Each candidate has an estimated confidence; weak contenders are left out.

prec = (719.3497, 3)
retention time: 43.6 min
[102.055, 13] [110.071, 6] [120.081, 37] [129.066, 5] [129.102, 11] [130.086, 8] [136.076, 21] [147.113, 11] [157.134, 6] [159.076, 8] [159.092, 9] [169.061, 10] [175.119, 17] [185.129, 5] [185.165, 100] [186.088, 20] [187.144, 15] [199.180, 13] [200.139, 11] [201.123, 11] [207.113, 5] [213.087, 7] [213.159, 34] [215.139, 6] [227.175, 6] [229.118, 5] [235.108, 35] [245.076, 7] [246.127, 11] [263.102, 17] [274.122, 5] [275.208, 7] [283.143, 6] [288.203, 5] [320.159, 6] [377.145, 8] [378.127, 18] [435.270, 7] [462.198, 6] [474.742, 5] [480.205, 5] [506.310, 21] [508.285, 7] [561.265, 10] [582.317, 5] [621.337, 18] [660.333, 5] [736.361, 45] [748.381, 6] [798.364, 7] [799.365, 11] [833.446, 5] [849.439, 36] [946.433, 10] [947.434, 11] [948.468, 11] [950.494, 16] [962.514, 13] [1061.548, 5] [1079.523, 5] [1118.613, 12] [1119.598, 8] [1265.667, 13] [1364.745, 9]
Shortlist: {"ILGHSPDLDEETIDDAFLR": "high, 90%"}
PTMs: none
Theoretical neutral mass: 2155.0433 Da
Bond coverage: 13 of 18
Observed mass: 2155.027 Da
Residues whose order the peaks leave open: G3-S5, P6-L8
Ions assigned:
102.055  imm E
110.071  imm H
120.081  imm F
175.119  y1+
199.180  a2+
227.175  b2+
288.203  y2+
435.270  y3+
474.742  b9++
506.310  y4+
508.285  b5+
621.337  y5+
736.361  y6+
833.446  b8+
849.439  y7+
948.468  b9+
950.494  y8+
1079.523  y9+
Further peaks fit a co-eluting peptide: IVTGTGYVVFGVITTENEKK, 3+, precursor 719.06. Ions: y1+ 147.113, b2+ 213.159, y2+ 275.208, y6+ 748.381, y8+ 962.514, y11+ 1265.667, y12+ 1364.745

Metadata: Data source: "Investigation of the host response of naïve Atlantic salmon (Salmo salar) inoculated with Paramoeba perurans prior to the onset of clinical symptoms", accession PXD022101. The sample was taken from Salmo salar. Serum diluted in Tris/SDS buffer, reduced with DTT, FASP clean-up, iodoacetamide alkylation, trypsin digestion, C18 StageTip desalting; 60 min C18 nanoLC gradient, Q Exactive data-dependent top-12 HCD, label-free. The sample: material: blood serum. Protein digestion was performed with trypsin. The fragmentation method was HCD, and the measurements were made on Q Exactive.